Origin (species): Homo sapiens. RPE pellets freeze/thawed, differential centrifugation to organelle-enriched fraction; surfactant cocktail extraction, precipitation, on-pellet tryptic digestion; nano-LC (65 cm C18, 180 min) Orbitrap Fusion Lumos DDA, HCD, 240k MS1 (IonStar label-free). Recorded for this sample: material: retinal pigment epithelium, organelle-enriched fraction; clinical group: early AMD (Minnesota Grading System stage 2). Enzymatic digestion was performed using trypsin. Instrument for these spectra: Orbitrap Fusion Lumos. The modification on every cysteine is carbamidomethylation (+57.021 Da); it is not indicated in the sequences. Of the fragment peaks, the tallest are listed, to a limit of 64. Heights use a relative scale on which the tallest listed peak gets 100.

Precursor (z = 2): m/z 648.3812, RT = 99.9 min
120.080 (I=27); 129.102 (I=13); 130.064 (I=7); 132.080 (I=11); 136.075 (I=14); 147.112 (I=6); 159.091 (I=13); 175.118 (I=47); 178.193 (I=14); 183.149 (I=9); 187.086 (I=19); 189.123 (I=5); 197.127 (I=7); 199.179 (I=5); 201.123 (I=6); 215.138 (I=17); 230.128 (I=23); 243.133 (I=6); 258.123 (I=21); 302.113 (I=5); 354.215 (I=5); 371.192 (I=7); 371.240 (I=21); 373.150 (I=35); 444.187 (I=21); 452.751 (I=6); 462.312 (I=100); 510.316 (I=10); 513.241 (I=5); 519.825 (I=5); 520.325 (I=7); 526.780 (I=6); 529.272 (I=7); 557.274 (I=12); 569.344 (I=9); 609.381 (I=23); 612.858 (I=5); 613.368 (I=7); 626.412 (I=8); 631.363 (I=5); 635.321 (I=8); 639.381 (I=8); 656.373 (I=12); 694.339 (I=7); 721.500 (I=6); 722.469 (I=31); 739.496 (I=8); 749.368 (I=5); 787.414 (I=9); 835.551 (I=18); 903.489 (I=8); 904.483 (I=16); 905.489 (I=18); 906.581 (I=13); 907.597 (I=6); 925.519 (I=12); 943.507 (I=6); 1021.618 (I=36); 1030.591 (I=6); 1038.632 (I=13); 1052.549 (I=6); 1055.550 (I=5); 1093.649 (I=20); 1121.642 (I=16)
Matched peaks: 175.118 [y1 +R] | 371.240 [y3 +PV] | 626.412 [y5 +VR] | 739.496 [y6 +I] | 462.312 [y8++ +AL] | 1038.632 [y9 +D] | 519.825 [y9++] | 612.858 [y10++ +W] | 258.123 [b2 +AW] | 373.150 [b3 +D] | 444.187 [b4 +A] | 557.274 [b5 +L] | 925.519 [b8 +IVR] | 1121.642 [b10 +PV] | 354.215 [y3-NH3] | 510.316 [y4-NH3] | 609.381 [y5-NH3] | 722.469 [y6-NH3] | 835.551 [y7-NH3] | 906.581 [y8-NH3] | 1021.618 [y9-NH3] | 230.128 [a2] | 1093.649 [a10] | 639.381 [precursor-H2O++] | 197.127 [PV internal] | 302.113 [WD internal] | 159.091 [Imm-W]
Best match: AWDALIVRPVR
Confidence in the match: very high
Mods: none
Monoisotopic mass: 1294.7510 Da
Share of listed intensity explained: 61%
Bonds covered: 8 of 10
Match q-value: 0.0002
Protein match: ADP-dependent glucokinase (ADPGK, Q9BRR6)
Protein's organism: Homo sapiens
Precursor neutral mass: 1294.748 Da
Residues the ladder does not order: V7-R8, P9-V10